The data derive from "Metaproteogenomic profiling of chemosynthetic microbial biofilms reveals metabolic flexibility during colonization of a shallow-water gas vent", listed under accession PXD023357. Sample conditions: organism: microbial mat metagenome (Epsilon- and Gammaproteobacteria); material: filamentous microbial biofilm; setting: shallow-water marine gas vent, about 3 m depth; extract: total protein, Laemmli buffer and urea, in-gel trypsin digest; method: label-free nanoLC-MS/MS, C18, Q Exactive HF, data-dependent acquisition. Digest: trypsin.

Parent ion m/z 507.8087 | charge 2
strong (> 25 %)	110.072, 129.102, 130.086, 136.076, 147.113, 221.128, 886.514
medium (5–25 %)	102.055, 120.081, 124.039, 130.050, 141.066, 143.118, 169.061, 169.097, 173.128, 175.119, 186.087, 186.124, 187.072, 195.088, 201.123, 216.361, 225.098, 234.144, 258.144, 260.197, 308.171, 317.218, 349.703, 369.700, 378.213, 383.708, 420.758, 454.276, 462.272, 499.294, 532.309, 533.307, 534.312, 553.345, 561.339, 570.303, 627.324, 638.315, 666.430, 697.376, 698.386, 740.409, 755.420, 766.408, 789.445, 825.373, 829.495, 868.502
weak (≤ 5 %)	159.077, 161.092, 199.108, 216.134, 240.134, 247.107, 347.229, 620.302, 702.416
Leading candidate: KGYIVHGIK (almost certain)
PTMs: none
Chemical formula: C48H79N13O11
Precursor error: +0.6 ppm
Share of listed intensity explained: 59%
Backbone bonds with an ion: 8 of 8
Observed mass: 1013.603 Da
Stretches of unproven order: none
Annotation: 110.072 is imm(H), 129.102 is y1-H2O, 130.086 is y1-NH3, 136.076 is imm(Y), 147.113 is y1, 169.097 is b2-NH3, 186.124 is b2, 195.088 is HG internal, 260.197 is y2, 308.171 is HGI internal, 317.218 is y3, 349.703 is b6++, 369.700 is b7-NH3++, 378.213 is b7++, 454.276 is y4, 462.272 is b4, 499.294 is precursor-NH3++, 553.345 is y5, 561.339 is b5, 666.430 is y6, 755.420 is b7, 829.495 is y7, 868.502 is b8, 886.514 is y8